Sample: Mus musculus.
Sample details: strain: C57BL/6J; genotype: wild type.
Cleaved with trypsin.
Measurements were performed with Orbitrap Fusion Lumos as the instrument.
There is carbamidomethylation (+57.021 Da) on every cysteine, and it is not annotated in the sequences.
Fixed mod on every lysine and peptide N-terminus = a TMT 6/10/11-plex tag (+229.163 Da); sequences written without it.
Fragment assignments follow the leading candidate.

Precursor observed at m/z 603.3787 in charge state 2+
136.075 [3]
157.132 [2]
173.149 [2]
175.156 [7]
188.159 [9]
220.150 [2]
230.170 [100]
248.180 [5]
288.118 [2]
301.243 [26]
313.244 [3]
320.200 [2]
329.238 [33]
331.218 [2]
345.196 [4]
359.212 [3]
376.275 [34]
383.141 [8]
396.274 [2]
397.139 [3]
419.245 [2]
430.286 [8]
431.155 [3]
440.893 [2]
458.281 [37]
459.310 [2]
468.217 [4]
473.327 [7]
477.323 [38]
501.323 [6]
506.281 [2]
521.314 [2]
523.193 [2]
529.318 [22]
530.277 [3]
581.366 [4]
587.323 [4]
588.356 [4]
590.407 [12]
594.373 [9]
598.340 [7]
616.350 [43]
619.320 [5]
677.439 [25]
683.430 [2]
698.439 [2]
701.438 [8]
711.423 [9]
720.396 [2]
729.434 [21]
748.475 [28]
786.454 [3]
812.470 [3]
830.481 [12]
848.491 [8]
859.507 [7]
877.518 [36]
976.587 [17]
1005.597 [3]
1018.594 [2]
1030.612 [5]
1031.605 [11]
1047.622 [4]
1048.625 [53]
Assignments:
m/z 230.17: whole tag
m/z 288.12: internal EAS
m/z 301.24: a1
m/z 329.24: b1
m/z 376.28: y1
m/z 430.29: a2
m/z 458.28: b2
m/z 459.31: y2-H2O
m/z 477.32: y2
m/z 501.32: a3
m/z 529.32: b3
m/z 588.36: a4
m/z 590.41: y3
m/z 594.37: precursor-H2O++
m/z 598.34: b4-H2O
m/z 616.35: b4
m/z 677.44: y4
m/z 701.44: a5
m/z 711.42: b5-H2O
m/z 729.43: b5
m/z 748.48: y5
m/z 812.47: b6-H2O
m/z 830.48: b6
m/z 859.51: y6-H2O
m/z 877.52: y6
Leading candidate: VEASITK
Est. probability: 99%
Formula: C48[13C]8H98N10[15N]2O16 | Precursor error: -0.4 ppm | Share of listed intensity explained: 72% | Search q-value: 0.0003 | Neutral mass: 1204.743 Da